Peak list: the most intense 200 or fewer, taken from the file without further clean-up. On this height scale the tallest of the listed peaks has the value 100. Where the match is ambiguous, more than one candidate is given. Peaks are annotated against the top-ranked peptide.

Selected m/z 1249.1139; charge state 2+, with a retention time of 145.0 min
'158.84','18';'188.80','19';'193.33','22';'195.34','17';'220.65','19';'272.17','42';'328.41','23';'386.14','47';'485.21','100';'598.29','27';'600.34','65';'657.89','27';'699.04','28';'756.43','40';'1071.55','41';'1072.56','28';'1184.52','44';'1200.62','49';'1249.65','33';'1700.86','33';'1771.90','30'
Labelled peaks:
m/z 272.17: y_2+
m/z 386.14: b_3+
m/z 485.21: b_4+
m/z 598.29: b_5+
m/z 600.34: y_5+
m/z 756.43: y_7+
m/z 1184.52: b_11+
m/z 1200.62: y_11+
m/z 1700.86: y_16+
m/z 1771.90: y_17+
Call: C(pyrocam)LEVLQASDNAIESLDGVTNLPR, probability 40%; alternatively another sequence or form, probability 60%

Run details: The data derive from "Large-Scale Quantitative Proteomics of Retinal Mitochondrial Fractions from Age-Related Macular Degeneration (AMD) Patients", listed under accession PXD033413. The sample was prepared from Homo sapiens. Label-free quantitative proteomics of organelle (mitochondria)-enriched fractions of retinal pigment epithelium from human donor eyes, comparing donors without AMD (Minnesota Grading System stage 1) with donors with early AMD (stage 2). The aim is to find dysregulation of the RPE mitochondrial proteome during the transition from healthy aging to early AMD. Conditions of this sample: material: retinal pigment epithelium, organelle-enriched fraction; clinical group: early AMD (Minnesota Grading System stage 2). Protease used: trypsin. Mass spectrometer: Orbitrap Fusion Lumos.